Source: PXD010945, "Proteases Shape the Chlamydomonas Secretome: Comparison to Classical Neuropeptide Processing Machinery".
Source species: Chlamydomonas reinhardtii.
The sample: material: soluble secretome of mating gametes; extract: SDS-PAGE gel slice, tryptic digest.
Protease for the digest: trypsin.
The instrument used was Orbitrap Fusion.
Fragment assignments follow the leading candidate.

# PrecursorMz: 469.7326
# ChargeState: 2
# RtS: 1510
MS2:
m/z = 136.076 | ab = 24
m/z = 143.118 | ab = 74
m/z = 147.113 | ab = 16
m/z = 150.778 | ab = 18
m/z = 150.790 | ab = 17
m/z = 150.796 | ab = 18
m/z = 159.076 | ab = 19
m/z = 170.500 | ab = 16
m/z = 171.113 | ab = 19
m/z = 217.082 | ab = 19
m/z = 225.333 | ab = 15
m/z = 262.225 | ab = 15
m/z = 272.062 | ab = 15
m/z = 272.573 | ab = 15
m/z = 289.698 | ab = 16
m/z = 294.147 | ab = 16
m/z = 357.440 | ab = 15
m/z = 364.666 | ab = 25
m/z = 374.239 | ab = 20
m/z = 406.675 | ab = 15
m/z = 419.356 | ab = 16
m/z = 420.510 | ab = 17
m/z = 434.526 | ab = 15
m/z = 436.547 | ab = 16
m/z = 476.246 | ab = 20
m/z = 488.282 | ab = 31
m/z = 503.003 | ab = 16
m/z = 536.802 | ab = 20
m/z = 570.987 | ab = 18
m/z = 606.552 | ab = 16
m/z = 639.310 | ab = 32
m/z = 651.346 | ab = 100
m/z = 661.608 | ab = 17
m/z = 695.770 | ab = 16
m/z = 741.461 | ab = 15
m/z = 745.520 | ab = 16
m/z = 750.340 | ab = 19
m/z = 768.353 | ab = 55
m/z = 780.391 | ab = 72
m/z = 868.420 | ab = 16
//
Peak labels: y1+ +K 147.113 | y3+ +NL 374.239 | y4+ +N 488.282 | y5+ +Y 651.346 | y6+ +E 780.391 | b2+ +AS 159.076 | immonium Y 136.076
Match: ASEYNNLK (prob. 0.99)
Monoisotopic mass: 937.4505 Da
Mass error: +0.1 ppm
Intensity explained: 30%
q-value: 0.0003
From protein: V-type proton ATPase subunit C (CHLRE_06g250250v5, A8HYU2)
Stretches of unproven order: A1-S2, N6-L7